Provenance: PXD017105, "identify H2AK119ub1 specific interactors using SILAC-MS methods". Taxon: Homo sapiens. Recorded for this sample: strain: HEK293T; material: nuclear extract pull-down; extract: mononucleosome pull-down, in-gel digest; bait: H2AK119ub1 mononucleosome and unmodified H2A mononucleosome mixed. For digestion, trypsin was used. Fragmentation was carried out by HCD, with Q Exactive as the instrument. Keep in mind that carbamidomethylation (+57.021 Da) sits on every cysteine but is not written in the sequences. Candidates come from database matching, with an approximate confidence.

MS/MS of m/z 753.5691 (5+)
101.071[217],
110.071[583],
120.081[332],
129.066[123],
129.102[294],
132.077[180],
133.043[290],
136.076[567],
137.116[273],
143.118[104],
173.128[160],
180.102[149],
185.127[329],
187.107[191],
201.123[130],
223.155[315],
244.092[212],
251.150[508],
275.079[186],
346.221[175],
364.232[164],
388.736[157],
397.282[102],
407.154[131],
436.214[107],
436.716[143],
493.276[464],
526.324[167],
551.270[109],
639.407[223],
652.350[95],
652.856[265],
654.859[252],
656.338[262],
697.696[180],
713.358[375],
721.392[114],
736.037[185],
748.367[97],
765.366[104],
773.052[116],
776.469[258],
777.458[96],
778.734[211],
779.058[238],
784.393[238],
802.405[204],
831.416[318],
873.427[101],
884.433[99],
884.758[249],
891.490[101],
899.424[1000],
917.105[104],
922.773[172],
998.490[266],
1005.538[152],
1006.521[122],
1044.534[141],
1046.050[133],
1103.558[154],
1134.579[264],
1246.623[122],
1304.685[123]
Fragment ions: 185.13 -> y1 +R(+10), 397.28 -> y3 +IV, 526.32 -> y4 +E, 639.41 -> y5 +L, 776.47 -> y6 +H, 388.74 -> y6++, 891.49 -> y7 +D, 1005.54 -> y8 +N, 1134.58 -> y9 +E, 1304.69 -> y11 +AV, 1046.05 -> y18++, 697.70 -> y18+++, 1103.56 -> y19++ +D, 736.04 -> y19+++, 778.73 -> y20+++ +Q, 802.41 -> y21+++ +A, 1246.62 -> y22++ +S, 831.42 -> y22+++, 884.76 -> y23+++ +C, 922.77 -> y24+++ +N, 251.15 -> b2 +HL, 364.23 -> b3 +L, 493.28 -> b4 +E, 656.34 -> b5 +Y, 713.36 -> b6 +G, 784.39 -> b7 +A, 899.42 -> b8 +D, 998.49 -> b9 +V, 346.22 -> b3-H2O, 223.16 -> a2, 129.07 -> GA internal, 244.09 -> QD internal, 275.08 -> NC internal, 407.15 -> YGAD internal, 101.07 -> Q immonium, 110.07 -> H immonium, 133.04 -> C(cam) immonium, 136.08 -> Y immonium
Putative IDs:
* HLLEYGADVNCSAQDGTR(+10)PLHDAVENDHLEIVR(+10) - 0.99
Modifications: a heavy SILAC label on R18 and a heavy SILAC label on R33 | Formula: C146[13C]12H247N41[15N]8O55S | Error: +4.5 ppm | Matched intensity: 71% | Protein's organism: Homo sapiens | Precursor neutral mass: 3762.809 Da